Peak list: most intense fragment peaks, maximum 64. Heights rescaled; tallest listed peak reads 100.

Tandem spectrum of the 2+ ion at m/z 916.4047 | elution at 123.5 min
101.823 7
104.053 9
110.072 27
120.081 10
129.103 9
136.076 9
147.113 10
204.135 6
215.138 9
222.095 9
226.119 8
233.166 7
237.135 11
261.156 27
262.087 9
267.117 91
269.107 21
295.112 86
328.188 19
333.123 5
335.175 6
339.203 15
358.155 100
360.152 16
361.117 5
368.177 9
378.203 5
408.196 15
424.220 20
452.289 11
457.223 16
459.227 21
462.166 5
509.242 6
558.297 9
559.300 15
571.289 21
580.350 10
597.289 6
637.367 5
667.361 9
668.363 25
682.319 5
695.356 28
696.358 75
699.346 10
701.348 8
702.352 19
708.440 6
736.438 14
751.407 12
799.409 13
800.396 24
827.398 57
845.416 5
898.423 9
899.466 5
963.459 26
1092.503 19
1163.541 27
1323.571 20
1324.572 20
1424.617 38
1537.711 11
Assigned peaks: y1 +K at 147.113, y2 +G at 204.135, y3 +G at 261.156, y4 +Y at 424.220, y5 +F at 571.289, y6 +Q at 699.346, y7 +T at 800.396, y8 +Y at 963.459, y9 +E at 1092.503, y10 +A at 1163.541, y11 +C[+57.0215] at 1323.571, y12 +T at 1424.617, y13 +I at 1537.711, b2 +MY at 295.112, b3 +I at 408.196, b4 +T at 509.242, y1-H2O at 129.103, y6-NH3 at 682.319, a2 at 267.117, int(IT) at 215.138, int(TC[+57.0215]) at 262.087, int(TC[+57.0215]A) at 333.123, int(C[+57.0215]AE) at 361.117, int(YIT) at 378.203, int(TC[+57.0215]AE) at 462.166, immonium M at 104.053, immonium F at 120.081, immonium Y at 136.076, y11+i at 1324.572
Best match: MYITC[+57.0215]AEYTQFYGGK
Reliability: 99%
Chemical formula: C83H118N18O25S2; Backbone bonds with an ion: 13 of 14; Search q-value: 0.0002; Order not fixed by the main ion series: M1-Y2

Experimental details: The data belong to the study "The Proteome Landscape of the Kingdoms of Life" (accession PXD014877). The sample: organism: Gallus gallus; fraction: high-pH fraction 7. The protease here was trypsin. MS/MS on Q Exactive, fragmentation by HCD.